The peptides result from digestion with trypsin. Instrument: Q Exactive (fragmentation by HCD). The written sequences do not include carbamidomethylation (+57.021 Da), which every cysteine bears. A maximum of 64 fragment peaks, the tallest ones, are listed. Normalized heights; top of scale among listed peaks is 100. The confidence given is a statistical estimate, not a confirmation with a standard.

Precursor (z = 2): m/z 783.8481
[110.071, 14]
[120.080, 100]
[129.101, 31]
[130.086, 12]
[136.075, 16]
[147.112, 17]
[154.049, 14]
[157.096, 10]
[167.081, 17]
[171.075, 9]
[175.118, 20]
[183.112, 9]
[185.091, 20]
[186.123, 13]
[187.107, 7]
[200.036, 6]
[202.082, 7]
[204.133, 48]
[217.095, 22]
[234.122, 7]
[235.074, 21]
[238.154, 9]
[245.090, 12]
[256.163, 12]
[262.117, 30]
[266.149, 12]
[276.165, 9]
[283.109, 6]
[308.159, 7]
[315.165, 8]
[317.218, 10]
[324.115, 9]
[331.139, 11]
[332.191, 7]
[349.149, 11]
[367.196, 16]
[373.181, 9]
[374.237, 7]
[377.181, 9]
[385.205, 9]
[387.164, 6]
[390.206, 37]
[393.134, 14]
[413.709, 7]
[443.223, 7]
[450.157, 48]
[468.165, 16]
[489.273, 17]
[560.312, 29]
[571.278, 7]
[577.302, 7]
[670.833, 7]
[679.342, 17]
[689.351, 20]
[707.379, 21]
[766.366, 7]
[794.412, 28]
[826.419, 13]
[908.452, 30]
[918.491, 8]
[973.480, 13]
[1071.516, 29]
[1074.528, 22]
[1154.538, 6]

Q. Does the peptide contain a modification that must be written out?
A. Yes. Mods: oxidation on M4.

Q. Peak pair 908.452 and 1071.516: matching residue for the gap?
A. The two peaks differ by 163.064; this matches tyrosine (Y), residue mass 163.063.

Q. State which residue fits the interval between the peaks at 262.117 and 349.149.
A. Spacing 87.032 -> serine (S), residue mass 87.032.

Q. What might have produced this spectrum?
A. FNSM(+15.99)YNSFAVNTR
Confidence in the match: high, 99%

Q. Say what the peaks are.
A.
F immonium 120.080
y3 390.206
y8 908.452
b2 262.117
y5 560.312
y9 1071.516
y7 794.412
y6 707.379
y1 175.118
y4 489.273
Y immonium 136.075
b2-NH3 245.090
b3 349.149
b3-H2O 331.139
y3-NH3 373.181
y2 276.165
int(VNT) 315.165
a2 234.122

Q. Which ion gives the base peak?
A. Ion: F immonium. m/z: 120.080. Corresponds to the immonium ion of phenylalanine.

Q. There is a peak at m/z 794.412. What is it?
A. Assignment for m/z 794.412: y7, i.e. the last 7 residues (SFAVNTR), charge 1+.